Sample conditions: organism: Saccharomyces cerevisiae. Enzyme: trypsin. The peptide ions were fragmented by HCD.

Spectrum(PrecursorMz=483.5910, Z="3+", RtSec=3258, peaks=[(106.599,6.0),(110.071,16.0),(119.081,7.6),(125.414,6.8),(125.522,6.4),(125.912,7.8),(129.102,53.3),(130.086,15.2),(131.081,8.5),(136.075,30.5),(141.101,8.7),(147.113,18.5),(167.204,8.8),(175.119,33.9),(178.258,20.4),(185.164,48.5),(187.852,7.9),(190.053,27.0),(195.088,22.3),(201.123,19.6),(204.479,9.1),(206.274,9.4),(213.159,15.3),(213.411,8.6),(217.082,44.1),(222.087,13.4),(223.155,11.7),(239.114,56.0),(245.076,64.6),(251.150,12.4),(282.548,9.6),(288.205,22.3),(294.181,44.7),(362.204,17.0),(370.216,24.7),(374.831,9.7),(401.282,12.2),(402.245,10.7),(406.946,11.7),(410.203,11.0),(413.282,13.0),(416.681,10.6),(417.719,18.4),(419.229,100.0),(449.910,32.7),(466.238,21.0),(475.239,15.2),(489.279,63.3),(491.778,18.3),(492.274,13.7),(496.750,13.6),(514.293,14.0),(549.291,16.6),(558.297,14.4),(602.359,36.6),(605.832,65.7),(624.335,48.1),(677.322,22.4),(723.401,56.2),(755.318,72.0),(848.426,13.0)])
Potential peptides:
  THLDKDHLSLNR (secure)
Mods: none; Calculated mass: 1447.7532 Da; Matched intensity: 25%; Measured neutral mass: 1447.751 Da; Residues whose order the peaks leave open: K5-D6, L10-N11
Ion assignments: 175.119 y(1) +R, 402.245 y(3) +LN, 489.279 y(4) +S, 602.359 y(5) +L, 370.216 y(6) 2+ +H, 491.778 y(8) 2+ +KD, 549.291 y(9) 2+ +D, 605.832 y(10) 2+ +L, 449.910 y(11) 3+ +H, 239.114 b(2) +TH, 110.071 imm H